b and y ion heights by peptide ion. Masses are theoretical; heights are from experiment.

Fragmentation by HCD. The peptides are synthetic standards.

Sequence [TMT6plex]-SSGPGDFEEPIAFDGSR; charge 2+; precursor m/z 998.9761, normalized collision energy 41
pk 175.119 30 y1
pk 262.151 3 y2
pk 317.202 24 b1
pk 319.172 100 y3
pk 404.234 19 b2
pk 434.199 6 y4
pk 461.256 16 b3
pk 558.308 1 b4
pk 581.268 4 y5
pk 615.330 5 b5
pk 652.305 6 y6
pk 730.357 40 b6
pk 862.442 19 y8
pk 877.425 7 b7
pk 991.484 4 y9
pk 1006.468 10 b8
pk 1120.527 2 y10
pk 1135.510 9 b9
pk 1232.563 1 b10
pk 1267.595 7 y11

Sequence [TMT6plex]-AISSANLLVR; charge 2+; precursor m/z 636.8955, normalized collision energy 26
pk 175.119 100 y1
pk 274.187 7 y2
pk 301.207 85 b1
pk 414.291 58 b2
pk 501.323 14 b3
pk 588.355 9 b4
pk 614.398 11 y5
pk 659.393 13 b5
pk 685.436 12 y6
pk 772.468 19 y7
pk 773.435 55 b6
pk 859.500 79 y8
pk 886.520 55 b7
pk 972.584 68 y9
pk 999.604 63 b8
pk 1098.672 59 b9

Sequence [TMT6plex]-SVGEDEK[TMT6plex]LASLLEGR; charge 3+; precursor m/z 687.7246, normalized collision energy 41
pk 175.119 50 y1
pk 232.140 100 y2
pk 317.202 48 b1
pk 361.183 9 y3
pk 416.271 24 b2
pk 474.267 13 y4
pk 587.351 12 y5
pk 602.335 73 b4
pk 608.385 17 y9++
pk 658.877 30 b8++
pk 672.906 72 y10++
pk 674.383 22 y6
pk 694.395 39 b9++
pk 717.362 59 b5
pk 730.420 13 y11++
pk 737.911 58 b10++
pk 745.420 27 y7
pk 794.453 26 b11++
pk 794.941 19 y12++
pk 823.452 24 y13++
pk 846.404 17 b6
pk 850.995 11 b12++
pk 858.504 22 y8
pk 872.986 13 y14++
pk 915.517 13 b13++
pk 944.027 26 b14++

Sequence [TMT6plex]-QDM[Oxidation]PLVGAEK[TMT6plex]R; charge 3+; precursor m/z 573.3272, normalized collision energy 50
pk 175.119 40 y1
pk 266.692 8 y2++
pk 358.229 30 b1
pk 395.243 2 y5++
pk 444.777 3 y6++
pk 473.256 100 b2
pk 501.319 1 y7++
pk 532.377 6 y2
pk 549.845 4 y8++
pk 620.291 11 b3
pk 661.419 1 y3
pk 732.457 7 y4
pk 789.478 17 y5
pk 888.546 9 y6
pk 1001.630 4 y7
pk 1098.683 5 y8

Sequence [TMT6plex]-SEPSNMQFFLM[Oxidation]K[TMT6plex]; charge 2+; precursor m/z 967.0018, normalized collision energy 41
pk 317.202 59 b1
pk 376.276 48 y1
pk 446.245 100 b2
pk 523.311 4 y2
pk 543.298 5 b3
pk 630.330 13 b4
pk 636.395 4 y3
pk 744.373 59 b5
pk 783.464 3 y4
pk 875.413 31 b6
pk 1003.472 43 b7
pk 1150.540 22 b8
pk 1297.608 11 b9
pk 1410.693 3 b10

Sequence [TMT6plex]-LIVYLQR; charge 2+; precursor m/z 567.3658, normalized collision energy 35
pk 175.119 94 y1
pk 303.178 7 y2
pk 343.254 62 b1
pk 416.262 6 y3
pk 456.338 55 b2
pk 555.407 86 b3
pk 579.325 18 y4
pk 678.393 36 y5
pk 718.470 100 b4
pk 791.477 68 y6
pk 831.554 46 b5
pk 959.613 24 b6

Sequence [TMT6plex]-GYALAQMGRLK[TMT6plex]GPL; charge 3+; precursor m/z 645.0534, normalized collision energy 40
pk 229.155 33 y2
pk 286.176 12 y3
pk 287.192 40 b1
pk 450.255 53 b2
pk 456.813 3 y6++
pk 485.324 7 y7++
pk 521.292 97 b3
pk 550.844 5 y8++
pk 589.321 19 b9++
pk 614.873 4 y9++
pk 634.376 100 b4
pk 643.434 37 y4
pk 645.863 3 b10++
pk 650.392 11 y10++
pk 705.413 56 b5
pk 706.934 7 y11++
pk 742.453 10 y12++
pk 756.518 22 y5
pk 823.984 11 y13++
pk 824.492 9 b11++
pk 833.472 50 b6
pk 853.003 12 b12++
pk 964.512 7 b7
pk 969.641 6 y7
pk 1021.534 6 b8
pk 1100.681 6 y8
pk 1228.740 7 y9
pk 1290.719 3 b10
pk 1299.777 11 y10
pk 1412.861 5 y11

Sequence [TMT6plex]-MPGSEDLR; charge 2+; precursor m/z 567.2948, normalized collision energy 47
pk 175.119 52 y1
pk 288.203 100 y2
pk 361.211 29 b1
pk 403.230 3 y3
pk 515.285 4 b3
pk 602.317 4 b4
pk 676.326 2 y6
pk 731.360 2 b5
pk 773.379 8 y7
pk 846.386 4 b6

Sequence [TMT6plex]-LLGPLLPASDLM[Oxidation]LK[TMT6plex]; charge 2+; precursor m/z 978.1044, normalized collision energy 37
pk 343.254 100 b1
pk 376.276 40 y1
pk 456.338 78 b2
pk 489.360 27 y2
pk 513.360 62 b3
pk 560.318 3 y8++
pk 610.413 8 b4
pk 616.860 1 y9++
pk 636.395 6 y3
pk 723.497 80 b5
pk 749.479 13 y4
pk 836.581 92 b6
pk 864.506 4 y5
pk 951.538 3 y6
pk 1004.671 6 b8
pk 1022.575 2 y7
pk 1091.703 3 b9
pk 1119.628 34 y8
pk 1206.729 21 b10
pk 1232.712 6 y9
pk 1319.814 7 b11
pk 1442.849 4 y11
pk 1499.870 7 y12
pk 1612.955 3 y13

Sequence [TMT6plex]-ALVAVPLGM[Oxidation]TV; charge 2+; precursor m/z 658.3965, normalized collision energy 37
pk 118.086 2 y1
pk 219.134 14 y2
pk 301.207 9 b1
pk 366.169 2 y3
pk 414.291 19 b2
pk 513.360 33 b3
pk 584.397 100 b4
pk 633.328 7 y6
pk 683.465 90 b5
pk 780.518 2 b6
pk 893.602 5 b7
pk 950.624 4 b8

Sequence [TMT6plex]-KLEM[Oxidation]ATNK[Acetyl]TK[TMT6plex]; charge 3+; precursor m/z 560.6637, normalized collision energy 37
pk 300.700 3 b3++
pk 324.218 6 y3++
pk 374.217 12 b4++
pk 376.276 60 y1
pk 381.240 1 y4++
pk 409.736 4 b5++
pk 431.763 2 y5++
pk 460.260 3 b6++
pk 471.349 54 b2
pk 477.323 100 y2
pk 600.392 47 b3
pk 602.334 5 b8++
pk 647.429 30 y3
pk 747.427 7 b4
pk 761.472 29 y4
pk 818.464 6 b5
pk 862.520 9 y5
pk 919.512 2 b6
pk 933.557 5 y6
pk 1033.555 2 b7

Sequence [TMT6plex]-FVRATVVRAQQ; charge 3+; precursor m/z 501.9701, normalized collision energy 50
pk 147.076 26 y1
pk 316.708 16 b3++
pk 352.226 3 b4++
pk 377.239 100 b1
pk 402.750 24 b5++
pk 452.284 27 b6++
pk 476.307 37 b2
pk 501.819 14 b7++
pk 502.273 4 y4
pk 601.342 18 y5
pk 615.388 44 b9++
pk 700.410 14 y6
pk 801.458 10 y7
pk 804.493 6 b5
pk 872.495 11 y8
pk 903.561 5 b6

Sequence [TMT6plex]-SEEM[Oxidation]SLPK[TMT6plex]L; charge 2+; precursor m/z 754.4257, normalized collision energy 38
pk 317.202 18 b1
pk 446.245 24 b2
pk 489.360 5 y2
pk 575.287 25 b3
pk 586.413 100 y3
pk 688.878 5 b8++
pk 699.497 18 y4
pk 786.529 11 y5
pk 809.355 8 b5
pk 922.439 7 b6
pk 933.564 1 y6